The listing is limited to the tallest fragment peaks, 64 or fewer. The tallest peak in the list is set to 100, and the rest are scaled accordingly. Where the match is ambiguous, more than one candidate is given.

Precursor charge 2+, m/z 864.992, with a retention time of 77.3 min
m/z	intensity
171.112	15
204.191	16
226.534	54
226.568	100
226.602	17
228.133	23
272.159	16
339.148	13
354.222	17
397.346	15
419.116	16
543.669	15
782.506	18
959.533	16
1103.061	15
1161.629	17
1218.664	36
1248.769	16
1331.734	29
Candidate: VAVQLGTTGDLVVSEIK [0.90]
Modifications: none | Molecular formula: C76H133N19O26 | Matched intensity: 28% | Bond coverage: 5 of 16 | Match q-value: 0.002 | Residues whose order the peaks leave open: V1-A2, V3-Q4, G9-K17
Assigned peaks: {"y(9)": 959.53, "y(11) +TT": 1161.63, "y(12) +G": 1218.66, "y(13) +L": 1331.73, "b(2) +VA": 171.11, "LGT internal": 272.16}

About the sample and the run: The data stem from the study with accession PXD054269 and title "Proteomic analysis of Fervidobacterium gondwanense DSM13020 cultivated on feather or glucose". Species sampled: Fervidobacterium gondwanense DSM 13020. Digestion of the proteins employed trypsin. Data acquired on Orbitrap Exploris 480.